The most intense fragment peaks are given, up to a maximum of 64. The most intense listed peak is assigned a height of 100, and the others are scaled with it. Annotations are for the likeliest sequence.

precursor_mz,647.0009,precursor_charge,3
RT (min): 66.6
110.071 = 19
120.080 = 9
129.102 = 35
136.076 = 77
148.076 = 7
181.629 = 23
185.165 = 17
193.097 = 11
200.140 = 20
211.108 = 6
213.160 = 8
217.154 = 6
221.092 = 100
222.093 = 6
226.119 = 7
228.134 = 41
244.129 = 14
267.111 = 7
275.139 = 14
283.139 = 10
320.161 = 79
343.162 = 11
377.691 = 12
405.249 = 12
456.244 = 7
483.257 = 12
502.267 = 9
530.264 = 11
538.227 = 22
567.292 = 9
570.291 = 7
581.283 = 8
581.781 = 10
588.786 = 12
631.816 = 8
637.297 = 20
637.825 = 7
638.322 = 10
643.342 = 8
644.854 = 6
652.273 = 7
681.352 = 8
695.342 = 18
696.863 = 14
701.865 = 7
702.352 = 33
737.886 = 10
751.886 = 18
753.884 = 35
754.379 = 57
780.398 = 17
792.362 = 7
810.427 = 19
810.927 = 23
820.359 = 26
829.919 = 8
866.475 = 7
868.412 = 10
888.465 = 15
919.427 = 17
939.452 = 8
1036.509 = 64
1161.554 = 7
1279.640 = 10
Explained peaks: 221.092 b2 | 320.161 b3 | 136.076 immonium Y | 1036.509 y10 | 754.379 y7 | 228.134 IN internal | 753.884 y14 2+ | 810.927 y15 2+ isotope | 538.227 PSSHE internal | 637.297 PSSHEV internal | 200.140 IN-CO internal | 810.427 y15 2+ | 110.071 immonium H | 185.165 VI-CO internal | 888.465 y17 2+ | 244.129 DK internal | 696.863 y13 2+ | 377.691 y7 2+ | 483.257 y4 | 193.097 a2 | 530.264 b5-NH3 | 343.162 NLD internal | 1279.640 y12 | 283.139 PAN internal | 868.412 y8 | 213.160 VI internal | 643.342 b6-NH3 | 939.452 y9 | 456.244 INLD internal | 570.291 y5 | 267.111 HE internal | 217.154 y2 | 222.093 b2 isotope
Match: YGVINLDKPANPSSHEVV
Reliability: 99%
Mods: none | Molecular formula: C86H135N23O28 | Calculated mass: 1937.9847 Da | Mass error: -2.0 ppm | Explained intensity: 67% | Termini: one end was not made by the enzyme | Order taken from the database: D7-K8, P12-S13, H15-E16

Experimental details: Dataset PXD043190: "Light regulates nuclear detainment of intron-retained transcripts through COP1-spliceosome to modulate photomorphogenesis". Organism of origin: Arabidopsis thaliana. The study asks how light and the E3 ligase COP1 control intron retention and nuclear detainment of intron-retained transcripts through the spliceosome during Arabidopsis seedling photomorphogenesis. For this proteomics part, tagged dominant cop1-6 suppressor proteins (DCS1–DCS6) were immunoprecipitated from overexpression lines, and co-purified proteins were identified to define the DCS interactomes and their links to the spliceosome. Sample details: genotype: DCS3 overexpression (HA tag); treatment: immunoprecipitation bait DCS3 (HA tag). The digest was prepared with trypsin. Mass spectrometer: Orbitrap Fusion. Fragmentation method: HCD.